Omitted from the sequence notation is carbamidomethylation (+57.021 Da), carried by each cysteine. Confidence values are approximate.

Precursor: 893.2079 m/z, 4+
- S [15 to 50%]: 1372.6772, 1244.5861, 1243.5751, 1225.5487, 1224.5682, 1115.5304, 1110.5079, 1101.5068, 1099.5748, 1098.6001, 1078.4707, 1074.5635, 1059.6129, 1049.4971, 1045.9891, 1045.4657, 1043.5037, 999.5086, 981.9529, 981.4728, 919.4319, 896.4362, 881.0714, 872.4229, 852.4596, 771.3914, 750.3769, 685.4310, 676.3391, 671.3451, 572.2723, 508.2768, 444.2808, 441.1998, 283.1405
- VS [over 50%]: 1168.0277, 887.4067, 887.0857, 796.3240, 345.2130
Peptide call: none found

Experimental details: The biological source of the sample is Ectocarpus siliculosus. Histones acid-extracted from isolated nuclei, TCA-precipitated, separated on 14% SDS-PAGE; bands excised and digested with trypsin/LysC (or chymotrypsin, ArgC, elastase); nanoLC-MS/MS on Q Exactive HF-X or TripleTOF 6600, Mascot search. Recorded for this sample: strain: Ec32; material: histones from isolated nuclei; extract: acid-extracted histones, SDS-PAGE gel band, protease digest. Cleaved with trypsin. Which instrument and fragmentation? Q Exactive HF-X and HCD.